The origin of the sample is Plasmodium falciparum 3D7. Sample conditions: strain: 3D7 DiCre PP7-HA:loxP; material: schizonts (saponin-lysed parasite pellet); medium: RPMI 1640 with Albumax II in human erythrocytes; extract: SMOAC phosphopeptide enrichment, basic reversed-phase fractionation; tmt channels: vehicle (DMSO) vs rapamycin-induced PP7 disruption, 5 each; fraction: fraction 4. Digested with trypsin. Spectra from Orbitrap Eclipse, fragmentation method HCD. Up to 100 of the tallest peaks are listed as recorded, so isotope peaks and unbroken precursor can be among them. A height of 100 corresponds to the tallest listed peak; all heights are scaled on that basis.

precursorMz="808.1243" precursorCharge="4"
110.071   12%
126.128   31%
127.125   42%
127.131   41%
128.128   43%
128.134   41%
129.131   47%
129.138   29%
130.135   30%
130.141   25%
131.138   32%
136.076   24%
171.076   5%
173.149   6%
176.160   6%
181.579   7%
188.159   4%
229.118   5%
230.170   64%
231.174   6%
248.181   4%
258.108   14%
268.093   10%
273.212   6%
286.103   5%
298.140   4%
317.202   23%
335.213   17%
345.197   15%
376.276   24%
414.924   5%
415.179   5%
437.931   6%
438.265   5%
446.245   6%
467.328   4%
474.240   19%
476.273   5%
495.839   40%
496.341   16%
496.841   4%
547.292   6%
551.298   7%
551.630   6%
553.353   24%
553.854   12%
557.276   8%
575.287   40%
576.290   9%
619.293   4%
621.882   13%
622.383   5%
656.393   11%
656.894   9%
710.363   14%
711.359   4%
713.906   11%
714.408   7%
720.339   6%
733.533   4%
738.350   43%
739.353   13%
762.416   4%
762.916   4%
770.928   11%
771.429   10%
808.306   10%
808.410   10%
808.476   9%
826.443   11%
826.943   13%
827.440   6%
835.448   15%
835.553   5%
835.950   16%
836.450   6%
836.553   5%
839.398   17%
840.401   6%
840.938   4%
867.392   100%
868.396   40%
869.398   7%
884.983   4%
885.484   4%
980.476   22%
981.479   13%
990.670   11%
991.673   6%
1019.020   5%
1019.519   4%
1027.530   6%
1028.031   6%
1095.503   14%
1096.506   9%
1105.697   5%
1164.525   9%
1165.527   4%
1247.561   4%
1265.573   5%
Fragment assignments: 376.276 y1 | 733.533 y2 | 467.328 y4++ | 990.670 y5 | 495.839 y5++ | 1105.697 y6 | 553.353 y6++ | 621.882 y7++ | 414.924 y7+++ | 345.197 b1 | 474.240 b2 | 575.287 b3 | 738.350 b4 | 867.392 b5 | 980.476 b6 | 1095.503 b7 | 656.393 y8-H3PO4++ | 713.906 y9-H3PO4++ | 770.928 y10-H3PO4++ | 835.448 y11-H3PO4++ | 884.983 y12-H3PO4++ | 557.276 b3-H2O | 720.339 b4-H2O | 1164.525 b8-H3PO4 | 1265.573 b9-H3PO4 | 317.202 a1 | 446.245 a2 | 547.292 a3 | 839.398 a5 | 229.118 int. ID | 110.071 H immonium | 136.076 Y immonium | 230.170 intact tag | 126.128 tag reporter | 127.125 tag reporter | 127.131 tag reporter | 128.128 tag reporter | 128.134 tag reporter | 129.131 tag reporter | 129.138 tag reporter | 130.135 tag reporter | 130.141 tag reporter | 131.138 tag reporter | 231.174 intact tag 13C | 496.341 y5++ 13C | 496.841 y5++ 13C2 | 553.854 y6++ 13C | 576.290 b3 13C | 622.383 y7++ 13C | 656.894 y8-H3PO4++ 13C | 714.408 y9-H3PO4++ 13C | 739.353 b4 13C | 771.429 y10-H3PO4++ 13C | 835.950 y11-H3PO4++ 13C | 836.450 y11-H3PO4++ 13C2 | 840.401 a5 13C | 868.396 b5 13C | 869.398 b5 13C2 | 885.484 y12-H3PO4++ 13C | 981.479 b6 13C | 991.673 y5 13C | 1096.506 b7 13C | 1165.527 b8-H3PO4 13C
Proposed peptide: (tmt)-DETYEIDS(ph)TVENDS(ph)HDGSLK(tmt)K(tmt) 70%; alternatively (tmt)-DETYEIDST(ph)VENDS(ph)HDGSLK(tmt)K(tmt) 25%
Too few site-determining ions to place the modification firmly.
Protein: Pre-mRNA-processing-splicing factor 8, putative (PF3D7_0405400, Q8I1X5) | Residues: 844-864 | Species: Plasmodium falciparum